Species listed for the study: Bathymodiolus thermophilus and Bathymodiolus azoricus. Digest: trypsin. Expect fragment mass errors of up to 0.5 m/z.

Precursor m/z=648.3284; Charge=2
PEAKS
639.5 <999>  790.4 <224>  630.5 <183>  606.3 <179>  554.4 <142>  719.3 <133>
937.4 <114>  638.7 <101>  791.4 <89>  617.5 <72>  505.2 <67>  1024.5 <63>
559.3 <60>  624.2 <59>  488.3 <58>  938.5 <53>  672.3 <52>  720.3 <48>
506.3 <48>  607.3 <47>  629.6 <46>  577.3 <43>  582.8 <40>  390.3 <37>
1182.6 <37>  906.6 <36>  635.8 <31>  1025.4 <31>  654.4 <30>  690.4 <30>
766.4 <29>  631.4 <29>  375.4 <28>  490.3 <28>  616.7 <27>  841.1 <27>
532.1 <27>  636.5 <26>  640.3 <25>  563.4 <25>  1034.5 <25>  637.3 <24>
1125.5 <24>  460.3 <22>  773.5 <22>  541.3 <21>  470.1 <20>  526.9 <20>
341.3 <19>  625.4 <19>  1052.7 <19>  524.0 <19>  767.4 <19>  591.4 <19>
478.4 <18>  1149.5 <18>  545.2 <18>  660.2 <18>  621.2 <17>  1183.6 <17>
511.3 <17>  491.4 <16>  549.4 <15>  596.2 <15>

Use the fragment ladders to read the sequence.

For precursor m/z 648.3284 and charge 2+: neutral mass 1294.642 Da.

Starting from water plus a proton (19.018), the y series reads from the C-terminus:
y? 390.3: +371.3 = a gap (residues unknown)
y? 505.2: +114.9 = D
y? 606.3: +101.1 = T
y? 719.3: +113.0 = L/I
y? 790.4: +71.1 = A
y? 937.4: +147.0 = F
y? 1024.5: +87.1 = S
y? 1125.5: +101.0 = T
y? 1182.6: +57.1 = G
Mass difference, last y ion to MH+: 113.0 = L/I

We read the b series from the N-terminus, starting from a proton (1.007):
b? 577.3: +576.3 = a gap (residues unknown)
b? 690.4: +113.1 = L/I
b? 906.6: +216.2 = a gap that may be C + L/I, or D + T, or E + S (this step gives no order)
b? 1034.5: +127.9 = a gap that may be K/Q, or A + G (this step gives no order)
What is left from the last b ion to MH+ less water: 243.1 = a gap that may be D + K/Q, or E + N, or G + W, or R + S (this step gives no order)

Putting the steps together: LGTSFALTD{127.9}{243.1}. This is not a full sequence. L is written for L/I.

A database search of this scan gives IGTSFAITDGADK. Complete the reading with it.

127.9 = GA (calculated 128.059)
243.1 = DK (calculated 243.122)
Total: 1294.640 Da calculated, 1294.642 Da from the precursor.

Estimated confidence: near certain, 99%
Peak annotations: 390.3 [y4], 505.2 [y5], 554.4 [y11-H2O++], 559.3 [b6-H2O], 563.4 [y11++], 577.3 [b6], 606.3 [y6], 607.3 [y6 isotope], 639.5 [prec-H2O++], 672.3 [b7-H2O], 690.4 [b7], 719.3 [y7], 720.3 [y7 isotope], 790.4 [y8], 906.6 [b9], 937.4 [y9], 938.5 [y9 isotope], 1024.5 [y10], 1025.4 [y10 isotope], 1034.5 [b11], 1125.5 [y11], 1182.6 [y12], 1183.6 [y12 isotope]